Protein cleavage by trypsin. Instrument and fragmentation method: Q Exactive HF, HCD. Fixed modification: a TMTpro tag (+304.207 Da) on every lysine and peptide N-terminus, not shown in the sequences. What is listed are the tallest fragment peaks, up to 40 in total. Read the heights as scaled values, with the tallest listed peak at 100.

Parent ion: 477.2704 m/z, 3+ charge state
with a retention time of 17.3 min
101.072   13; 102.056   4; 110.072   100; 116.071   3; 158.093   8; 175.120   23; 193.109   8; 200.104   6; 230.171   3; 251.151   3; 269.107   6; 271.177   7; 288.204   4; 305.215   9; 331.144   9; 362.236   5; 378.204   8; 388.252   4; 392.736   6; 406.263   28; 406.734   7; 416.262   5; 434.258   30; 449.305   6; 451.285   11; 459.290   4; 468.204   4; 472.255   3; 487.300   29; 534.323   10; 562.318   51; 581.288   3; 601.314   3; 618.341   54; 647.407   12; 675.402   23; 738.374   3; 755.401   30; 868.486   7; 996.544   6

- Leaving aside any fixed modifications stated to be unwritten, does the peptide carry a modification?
  No, none to report.

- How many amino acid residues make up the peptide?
  9 amino acid residues.

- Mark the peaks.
  * 175.12 = y(1)
* 288.20 = y(2)
* 416.26 = y(3)
* 487.30 = y(4)
* 618.34 = y(5)
* 755.40 = y(6)
* 378.20 = y(6)++
* 868.49 = y(7)
* 996.54 = y(8)
* 434.26 = b(1)
* 562.32 = b(2)
* 675.40 = b(3)
* 406.73 = b(4)++
* 472.26 = b(5)++
* 158.09 = y(1)-NH3
* 271.18 = y(2)-NH3
* 601.31 = y(5)-NH3
* 738.37 = y(6)-NH3
* 406.26 = a(1)
* 534.32 = a(2)
* 647.41 = a(3)
* 200.10 = AQ internal
* 251.15 = LH internal
* 269.11 = HM internal
* 331.14 = MAQ internal
* 468.20 = HMAQ internal
* 101.07 = Imm-Q
* 102.06 = Imm-E
* 110.07 = Imm-H
* 305.22 = whole tag

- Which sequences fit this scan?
  EQLHMAQLR
Reliability: confident

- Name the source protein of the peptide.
  Myosin XVIIIb (Myo18b, E9PV66), residues 1983 to 1991.

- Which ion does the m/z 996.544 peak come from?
  The annotation at m/z 996.544 is y(8), which stands for the last 8 residues (QLHMAQLR), charge 1+.

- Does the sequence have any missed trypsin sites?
  Count: 0.